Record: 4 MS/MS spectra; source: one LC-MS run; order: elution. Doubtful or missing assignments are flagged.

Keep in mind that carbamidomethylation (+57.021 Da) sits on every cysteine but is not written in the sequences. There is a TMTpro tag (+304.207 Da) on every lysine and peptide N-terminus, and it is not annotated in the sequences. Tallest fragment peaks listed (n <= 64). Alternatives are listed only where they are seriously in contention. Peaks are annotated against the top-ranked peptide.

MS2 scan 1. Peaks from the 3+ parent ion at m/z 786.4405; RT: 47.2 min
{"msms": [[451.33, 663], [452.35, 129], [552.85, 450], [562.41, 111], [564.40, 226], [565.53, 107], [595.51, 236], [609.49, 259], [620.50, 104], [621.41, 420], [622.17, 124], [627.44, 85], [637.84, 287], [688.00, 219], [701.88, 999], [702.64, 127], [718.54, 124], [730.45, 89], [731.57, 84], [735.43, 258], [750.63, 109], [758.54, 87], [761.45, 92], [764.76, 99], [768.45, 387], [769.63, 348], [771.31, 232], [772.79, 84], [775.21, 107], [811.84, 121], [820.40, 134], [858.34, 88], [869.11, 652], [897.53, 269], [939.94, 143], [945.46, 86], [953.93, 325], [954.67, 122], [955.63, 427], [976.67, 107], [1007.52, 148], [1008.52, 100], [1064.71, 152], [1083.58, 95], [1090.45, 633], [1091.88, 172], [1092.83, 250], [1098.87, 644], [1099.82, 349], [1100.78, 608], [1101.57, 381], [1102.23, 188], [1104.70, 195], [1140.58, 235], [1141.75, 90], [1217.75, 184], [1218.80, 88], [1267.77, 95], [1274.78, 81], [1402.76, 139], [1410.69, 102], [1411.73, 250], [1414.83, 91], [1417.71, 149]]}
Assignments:
y1: 451.33
y1 13C: 452.35
b7(2+): 552.85
b2: 562.41
y2: 564.40
y2 13C: 565.53
b8(2+): 609.49
y3: 621.41
y9(2+): 627.44
b9(2+): 637.84
b10(2+): 701.88
y4: 735.43
b12(2+): 811.84
b13(2+): 869.11
b14(2+): 897.53
b15(2+): 953.93
y6: 955.63
b6: 976.67
y7: 1083.58
b7: 1104.70
y8: 1140.58
y8 13C: 1141.75
b8: 1217.75
b8 13C: 1218.80
b9: 1274.78
b10: 1402.76
Peptide call: RTPESTQIGQYGNGLK
Confidence in the match: 99%

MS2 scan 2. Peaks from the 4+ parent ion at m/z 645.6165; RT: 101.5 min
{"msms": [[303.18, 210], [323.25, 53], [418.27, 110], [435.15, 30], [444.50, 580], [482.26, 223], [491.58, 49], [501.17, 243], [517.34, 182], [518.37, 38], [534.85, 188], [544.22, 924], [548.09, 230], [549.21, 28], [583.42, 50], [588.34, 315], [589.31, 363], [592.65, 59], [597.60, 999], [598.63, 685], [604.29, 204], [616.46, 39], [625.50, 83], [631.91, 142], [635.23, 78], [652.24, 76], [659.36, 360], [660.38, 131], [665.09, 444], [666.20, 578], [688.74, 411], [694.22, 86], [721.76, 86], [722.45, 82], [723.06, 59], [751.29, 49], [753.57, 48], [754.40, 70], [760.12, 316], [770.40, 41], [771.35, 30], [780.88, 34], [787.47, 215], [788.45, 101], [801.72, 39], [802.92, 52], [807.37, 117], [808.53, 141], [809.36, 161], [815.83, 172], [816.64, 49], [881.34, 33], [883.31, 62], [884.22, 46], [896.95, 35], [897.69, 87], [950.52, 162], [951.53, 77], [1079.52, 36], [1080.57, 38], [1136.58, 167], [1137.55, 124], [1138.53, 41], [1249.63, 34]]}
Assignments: -
Peptide call: unassigned

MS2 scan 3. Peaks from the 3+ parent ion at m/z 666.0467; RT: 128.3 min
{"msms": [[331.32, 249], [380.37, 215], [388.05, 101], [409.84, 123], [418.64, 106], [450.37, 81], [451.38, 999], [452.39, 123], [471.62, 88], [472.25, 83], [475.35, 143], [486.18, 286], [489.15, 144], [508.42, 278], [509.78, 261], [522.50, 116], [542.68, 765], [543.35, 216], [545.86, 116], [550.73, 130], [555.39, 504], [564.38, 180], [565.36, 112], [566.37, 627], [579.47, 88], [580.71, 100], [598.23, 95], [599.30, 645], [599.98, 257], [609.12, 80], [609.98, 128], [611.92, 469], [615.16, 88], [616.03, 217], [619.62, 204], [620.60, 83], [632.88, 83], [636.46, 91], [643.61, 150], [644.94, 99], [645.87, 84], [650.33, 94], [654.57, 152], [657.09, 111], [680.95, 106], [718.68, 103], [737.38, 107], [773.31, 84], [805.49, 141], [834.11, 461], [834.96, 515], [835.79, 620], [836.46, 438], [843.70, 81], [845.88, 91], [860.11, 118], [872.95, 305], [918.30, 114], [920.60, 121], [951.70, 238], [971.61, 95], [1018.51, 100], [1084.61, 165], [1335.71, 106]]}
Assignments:
y3(2+): 331.32
y4(2+): 388.05
y1: 451.38
y1 13C: 452.39
b6(2+): 475.35
b7(2+): 555.39
y2: 564.38
y8(2+): 609.12
b8(2+): 611.92
a3: 650.33
b11(2+): 773.31
b5: 836.46
b9: 1335.71
Peptide call: DEETGLCLLPLK
Confidence in the match: 85%
Alternatives: anything else [15%]

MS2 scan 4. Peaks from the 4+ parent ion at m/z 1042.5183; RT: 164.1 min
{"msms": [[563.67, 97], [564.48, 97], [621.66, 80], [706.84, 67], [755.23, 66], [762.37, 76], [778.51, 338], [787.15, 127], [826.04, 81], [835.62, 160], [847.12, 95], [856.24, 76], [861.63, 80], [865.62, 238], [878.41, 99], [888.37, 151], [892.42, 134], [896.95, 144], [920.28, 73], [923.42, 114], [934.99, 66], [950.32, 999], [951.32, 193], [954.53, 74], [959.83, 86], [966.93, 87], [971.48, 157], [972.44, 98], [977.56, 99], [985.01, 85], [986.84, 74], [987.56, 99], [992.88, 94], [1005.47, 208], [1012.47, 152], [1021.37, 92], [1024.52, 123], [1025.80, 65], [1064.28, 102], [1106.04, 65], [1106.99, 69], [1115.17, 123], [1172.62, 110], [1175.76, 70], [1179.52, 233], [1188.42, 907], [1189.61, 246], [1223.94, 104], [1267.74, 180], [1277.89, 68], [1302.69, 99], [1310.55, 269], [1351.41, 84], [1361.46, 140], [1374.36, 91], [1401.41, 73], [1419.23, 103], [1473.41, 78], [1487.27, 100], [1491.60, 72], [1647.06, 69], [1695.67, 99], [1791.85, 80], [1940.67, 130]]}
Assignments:
y4: 778.51
y5: 865.62
y12(2+): 896.95
b12(2+): 950.32
y6: 1012.47
y7: 1172.62
b16(2+): 1188.42
b5: 1223.94
b18(2+): 1310.55
y11 or b24(2+): 1695.67
Peptide call: QFNKPLFSASGLPTMFPM[Oxidation]TDCCFSPDDK
Confidence in the match: 85%
Alternatives: QFNKPLFSASGLPTM[Oxidation]FPMTDCCFSPDDK [5%]
Positional isomers that this scan does not fully resolve.

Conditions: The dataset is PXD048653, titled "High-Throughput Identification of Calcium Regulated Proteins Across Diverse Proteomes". Sample: Homo sapiens. The sample: strain: HEK293T; material: cell lysate, soluble fraction after heating; treatment: thermal gradient 42-62 °C (PISA); fraction: 3. The protease used was trypsin. MS/MS on Orbitrap Eclipse, fragmentation by CID. Fragment tolerance: 0.5 m/z.